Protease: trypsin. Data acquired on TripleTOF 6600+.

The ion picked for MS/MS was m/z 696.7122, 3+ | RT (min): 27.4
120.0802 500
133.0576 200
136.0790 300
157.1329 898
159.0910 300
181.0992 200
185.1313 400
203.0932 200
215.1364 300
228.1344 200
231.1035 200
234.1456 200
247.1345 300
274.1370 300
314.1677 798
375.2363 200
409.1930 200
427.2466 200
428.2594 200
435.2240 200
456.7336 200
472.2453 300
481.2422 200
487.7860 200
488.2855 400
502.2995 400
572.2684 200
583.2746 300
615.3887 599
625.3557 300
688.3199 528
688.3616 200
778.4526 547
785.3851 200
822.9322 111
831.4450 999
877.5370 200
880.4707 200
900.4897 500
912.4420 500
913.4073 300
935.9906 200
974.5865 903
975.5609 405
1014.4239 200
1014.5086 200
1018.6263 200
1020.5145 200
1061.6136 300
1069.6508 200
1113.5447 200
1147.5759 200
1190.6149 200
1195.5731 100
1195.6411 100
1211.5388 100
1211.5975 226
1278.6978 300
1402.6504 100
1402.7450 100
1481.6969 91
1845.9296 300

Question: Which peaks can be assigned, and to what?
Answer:
mz,ion
157.1329,a(2)
185.1313,b(2)
314.1677,b(3)
427.2466,b(4)
487.7860,y(8)^2
502.2995,y(4)
615.3887,y(5)
625.3557,b(6)
778.4526,y(6)
822.9322,y(15)-NH3^2
831.4450,y(15)^2
880.4707,b(9)-H2O
1061.6136,y(9)
1211.5975,b(12)

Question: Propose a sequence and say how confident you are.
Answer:
1. AIEIPTSVSESPVYIQVQK: 99%

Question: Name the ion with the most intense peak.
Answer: The peak at m/z 831.4450 is assigned to y(15)^2, which represents the last 15 residues (PTSVSESPVYIQVQK), charge 2+.

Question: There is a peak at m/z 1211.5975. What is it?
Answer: m/z 1211.5975 is labelled b(12), which refers to the first 12 residues (AIEIPTSVSESP), charge 1+.

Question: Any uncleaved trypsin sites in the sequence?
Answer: There are none.